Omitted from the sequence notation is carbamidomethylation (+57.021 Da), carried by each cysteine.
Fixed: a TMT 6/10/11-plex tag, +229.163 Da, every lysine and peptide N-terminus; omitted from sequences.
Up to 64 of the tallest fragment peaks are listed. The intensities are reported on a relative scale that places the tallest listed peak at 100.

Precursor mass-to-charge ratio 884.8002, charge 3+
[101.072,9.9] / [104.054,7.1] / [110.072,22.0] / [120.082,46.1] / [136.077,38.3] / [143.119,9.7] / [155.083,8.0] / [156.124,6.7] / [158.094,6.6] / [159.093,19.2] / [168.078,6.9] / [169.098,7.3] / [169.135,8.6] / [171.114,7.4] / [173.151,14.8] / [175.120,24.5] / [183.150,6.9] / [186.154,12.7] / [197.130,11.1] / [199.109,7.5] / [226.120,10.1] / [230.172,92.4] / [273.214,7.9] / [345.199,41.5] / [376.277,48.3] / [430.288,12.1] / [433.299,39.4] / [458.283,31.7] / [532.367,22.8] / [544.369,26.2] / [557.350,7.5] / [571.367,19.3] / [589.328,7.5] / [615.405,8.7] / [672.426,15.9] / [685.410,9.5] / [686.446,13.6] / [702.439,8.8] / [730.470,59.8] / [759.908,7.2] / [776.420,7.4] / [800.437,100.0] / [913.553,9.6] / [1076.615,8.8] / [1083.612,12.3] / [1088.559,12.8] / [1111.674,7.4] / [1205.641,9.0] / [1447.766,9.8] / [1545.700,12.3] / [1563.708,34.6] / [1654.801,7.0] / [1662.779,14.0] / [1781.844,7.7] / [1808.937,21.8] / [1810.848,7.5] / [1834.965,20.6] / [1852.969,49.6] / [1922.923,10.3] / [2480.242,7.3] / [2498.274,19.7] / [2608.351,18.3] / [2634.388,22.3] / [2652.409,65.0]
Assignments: 376.277 -> y1+; 433.299 -> y2+; 532.367 -> y3+; 730.470 -> y5+; 1852.969 -> y14+; 345.199 -> b1+; 458.283 -> b2+; 571.367 -> b3+; 685.410 -> b4+; 800.437 -> b5+; 1563.708 -> b11+; 1662.779 -> b12+; 1922.923 -> b14+; 615.405 -> y4-H2O+; 1834.965 -> y14-H2O+; 1545.700 -> b11-H2O+; 430.288 -> a2+; 2652.409 -> prec+; 169.135 -> int PV-CO; 171.114 -> int PT-CO; 197.130 -> int PV; 199.109 -> int PT; 120.082 -> immonium F; 159.093 -> immonium W; 230.172 -> cleaved tag
Candidates, best first:
* DLINDPVWNNDVFLPTVGK with a potassium ion in place of a proton (+37.956 Da); the site is not settled	0.90
Protein match: Malate dehydrogenase (mdh, Q0K8F5)
Location: 208-226
Neutral mass: 2651.379 Da

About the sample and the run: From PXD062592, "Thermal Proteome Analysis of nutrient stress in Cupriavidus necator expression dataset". Origin (species): Cupriavidus necator H16. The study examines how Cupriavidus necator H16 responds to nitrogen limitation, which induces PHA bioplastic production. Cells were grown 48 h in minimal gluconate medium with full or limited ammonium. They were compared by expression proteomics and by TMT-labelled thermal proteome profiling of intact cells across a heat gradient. Proteins were digested with trypsin. The spectra were recorded on Q Exactive. Charge deconvolution was applied to those fragments whose charge was readable.